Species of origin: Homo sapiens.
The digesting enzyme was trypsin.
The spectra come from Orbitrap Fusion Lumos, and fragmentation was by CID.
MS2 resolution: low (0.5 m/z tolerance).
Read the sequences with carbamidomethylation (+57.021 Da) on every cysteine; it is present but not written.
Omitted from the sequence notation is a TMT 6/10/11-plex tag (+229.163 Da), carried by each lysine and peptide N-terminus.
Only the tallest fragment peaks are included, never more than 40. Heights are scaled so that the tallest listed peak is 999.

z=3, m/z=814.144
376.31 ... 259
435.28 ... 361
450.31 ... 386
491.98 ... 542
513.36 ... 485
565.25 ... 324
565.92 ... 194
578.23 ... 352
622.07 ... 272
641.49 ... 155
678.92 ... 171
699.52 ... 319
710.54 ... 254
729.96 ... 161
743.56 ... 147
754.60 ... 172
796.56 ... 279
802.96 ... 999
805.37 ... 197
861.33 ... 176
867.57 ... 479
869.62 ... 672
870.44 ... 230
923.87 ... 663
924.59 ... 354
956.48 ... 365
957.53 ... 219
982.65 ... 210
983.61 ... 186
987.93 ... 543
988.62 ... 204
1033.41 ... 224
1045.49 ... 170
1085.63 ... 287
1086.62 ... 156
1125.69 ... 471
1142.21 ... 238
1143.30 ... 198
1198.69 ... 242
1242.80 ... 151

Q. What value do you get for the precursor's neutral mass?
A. The calculation (m/z − 1.00728) × 3 returns 2439.410 Da.

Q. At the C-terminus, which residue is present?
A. Lysine, K.

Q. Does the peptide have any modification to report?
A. No, none.

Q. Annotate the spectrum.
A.
* 376.31 = y1+
* 513.36 = y2+
* 641.49 = y3+
* 754.60 = y4+
* 956.48 = y6+
* 1085.63 = y7+
* 1198.69 = y8+
* 729.96 = y10++
* 982.65 = b8+
* 491.98 = b8++
* 565.25 = b9++
* 1242.80 = b10+
* 622.07 = b10++
* 678.92 = b11++
* 1033.41 = b17++
* 435.28 = y5++ or b7++
* 699.52 = b5+ or y17+++
* 869.62 = y5+ or b7+
* 957.53 = y6+ iso1
* 1086.62 = y7+ iso1

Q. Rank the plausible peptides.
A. DAVIALGIFLIESDLQHK (firm)